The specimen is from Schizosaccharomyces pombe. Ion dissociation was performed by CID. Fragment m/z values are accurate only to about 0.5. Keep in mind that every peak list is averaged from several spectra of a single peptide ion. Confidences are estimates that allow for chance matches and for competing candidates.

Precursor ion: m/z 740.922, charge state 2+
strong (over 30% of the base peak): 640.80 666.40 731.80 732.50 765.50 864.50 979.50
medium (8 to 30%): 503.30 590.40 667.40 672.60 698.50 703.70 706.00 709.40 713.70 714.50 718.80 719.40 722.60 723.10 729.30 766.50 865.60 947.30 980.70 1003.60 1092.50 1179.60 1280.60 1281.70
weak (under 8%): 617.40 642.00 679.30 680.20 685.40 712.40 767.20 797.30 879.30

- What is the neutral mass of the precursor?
  The value is 1479.829 Da, the product of (m/z − 1.00728) and 2.

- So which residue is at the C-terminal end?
  Arginine, written R.

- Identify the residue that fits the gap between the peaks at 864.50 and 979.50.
  The spacing of 115.00 matches aspartate (D), whose residue mass is 115.03.

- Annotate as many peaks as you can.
  503.30 = y4, 666.40 = y5 +Y, 765.50 = y6 +V, 864.50 = y7 +V, 979.50 = y8 +D, 1092.50 = y9 +L, 1179.60 = y10 +S, 590.40 = y10++, 1280.60 = y11 +T, 640.80 = y11++, 617.40 = b6, 797.30 = b8-H2O, 731.80 = p-H2O++, 667.40 = y5 13C, 766.50 = y6 13C, 865.60 = y7 13C, 1281.70 = y11 13C

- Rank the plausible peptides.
  TVTSLDVVYSLKR - 99%

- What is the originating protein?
  Histone H4 (hhf1, P09322), residues 81 to 93.

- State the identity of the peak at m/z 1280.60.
  At m/z 1280.60: y11, corresponding to the last 11 residues (TSLDVVYSLKR), charge 1+.

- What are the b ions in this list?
  b6.